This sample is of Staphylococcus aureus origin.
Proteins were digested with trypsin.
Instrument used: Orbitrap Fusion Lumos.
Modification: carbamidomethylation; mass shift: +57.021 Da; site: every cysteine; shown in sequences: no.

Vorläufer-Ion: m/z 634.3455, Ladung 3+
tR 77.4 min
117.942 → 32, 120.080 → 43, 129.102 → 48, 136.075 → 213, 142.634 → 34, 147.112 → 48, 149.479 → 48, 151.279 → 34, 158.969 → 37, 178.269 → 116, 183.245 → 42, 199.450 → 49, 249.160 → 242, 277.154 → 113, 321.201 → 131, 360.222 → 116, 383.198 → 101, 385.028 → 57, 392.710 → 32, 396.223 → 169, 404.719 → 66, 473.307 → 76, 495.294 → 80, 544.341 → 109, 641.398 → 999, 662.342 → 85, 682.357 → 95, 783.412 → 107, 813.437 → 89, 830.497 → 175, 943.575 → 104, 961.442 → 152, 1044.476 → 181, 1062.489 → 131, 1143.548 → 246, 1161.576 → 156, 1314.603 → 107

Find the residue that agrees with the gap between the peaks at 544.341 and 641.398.
Difference 97.057, in line with proline (P) (residue mass 97.053).

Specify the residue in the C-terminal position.
That is lysine (K).

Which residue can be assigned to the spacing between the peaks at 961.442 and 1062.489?
The residue mass of threonine (T) is 101.048, which matches the gap of 101.047.

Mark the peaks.
y1 +K (147.112), y3 +NV (360.222), y4 +I (473.307), y5 +A (544.341), y6 +P (641.398), y6^2 (321.201), b2 +LY (277.154), b8 (961.442), b9 +T (1062.489), y1-H2O (129.102), b9-H2O (1044.476), b10-H2O (1143.548), a2 (249.160), int(PAIN) (396.223), int(PAINV) (495.294), imm Y (136.075)

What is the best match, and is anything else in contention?
LYLTSHMDTVVPAINVK (confident)

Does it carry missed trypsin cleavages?
None were missed.

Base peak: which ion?
The ion at m/z 641.398 is y6, corresponding to the last 6 residues (PAINVK), charge 1+.

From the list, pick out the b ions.
b2, b8 and b9.

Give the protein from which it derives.
M20/M25/M40 family metallo-hydrolase (D7S40_03605, A0A641ABF2), residues 74 to 90; number of other genes with the same peptide: 6.